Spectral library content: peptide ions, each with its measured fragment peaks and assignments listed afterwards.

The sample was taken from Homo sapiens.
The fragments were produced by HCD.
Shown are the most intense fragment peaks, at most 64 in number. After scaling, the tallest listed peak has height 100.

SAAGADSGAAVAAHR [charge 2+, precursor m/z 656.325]
131.082   8% <a2>, 143.550   6%, 159.076   37% <b2>, 175.119   20% <y1>, 185.092   11%, 191.333   6%, 229.458   7%, 230.113   17% <b3>
232.061   12%, 254.043   10%, 269.123   14% <b4-H2O>, 282.813   7%, 287.134   11% <b4>, 294.951   20%, 305.377   8%, 315.129   14% <int AGAD>
358.171   11% <b5>, 383.211   14% <y3>, 453.665   8%, 454.252   18% <y4>, 541.766   31% <y12^2>, 553.326   16% <y5>, 577.290   48% <y13^2>, 621.798   11%
624.358   32% <y6>, 640.368   38%, 695.395   13% <y7>, 742.016   10%, 752.412   57% <y8>, 755.148   11%, 839.453   70% <y9>, 840.445   16%
954.468   100% <y10>, 1025.511   16% <y11>, 1082.533   38% <y12>
Reliability: 99%